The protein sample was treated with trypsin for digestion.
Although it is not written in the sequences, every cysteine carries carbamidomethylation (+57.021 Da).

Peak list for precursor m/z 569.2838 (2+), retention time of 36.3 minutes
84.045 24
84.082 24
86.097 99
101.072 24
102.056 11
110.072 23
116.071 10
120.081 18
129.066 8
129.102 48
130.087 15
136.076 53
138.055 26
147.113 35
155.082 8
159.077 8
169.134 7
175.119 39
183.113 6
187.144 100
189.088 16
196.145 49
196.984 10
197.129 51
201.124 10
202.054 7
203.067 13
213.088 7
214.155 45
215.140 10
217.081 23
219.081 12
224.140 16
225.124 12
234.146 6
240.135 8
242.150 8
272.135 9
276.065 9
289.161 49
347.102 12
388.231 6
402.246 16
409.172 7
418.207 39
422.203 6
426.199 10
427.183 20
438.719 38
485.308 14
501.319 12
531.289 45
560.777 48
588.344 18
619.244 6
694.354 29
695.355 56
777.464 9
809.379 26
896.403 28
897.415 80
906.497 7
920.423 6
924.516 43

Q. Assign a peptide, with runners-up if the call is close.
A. QLSDYLENR
Estimated probability: 90%

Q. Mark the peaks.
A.
- E-H2O immonium, 84.045
- L/I immonium, 86.097
- a1, 101.072
- E immonium, 102.056
- Y immonium, 136.076
- y1, 175.119
- a2, 214.155
- b2-H2O, 224.140
- b2-NH3, 225.124
- b2, 242.150
- y2-NH3, 272.135
- y2, 289.161
- y3, 418.207
- b4-H2O, 426.199
- b4-NH3, 427.183
- y4, 531.289
- y5, 694.354
- y6, 809.379

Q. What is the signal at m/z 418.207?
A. The identity of the m/z 418.207 peak is y3: the last 3 residues (ENR), charge 1+.

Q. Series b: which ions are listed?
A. b2.

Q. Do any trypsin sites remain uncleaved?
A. Zero.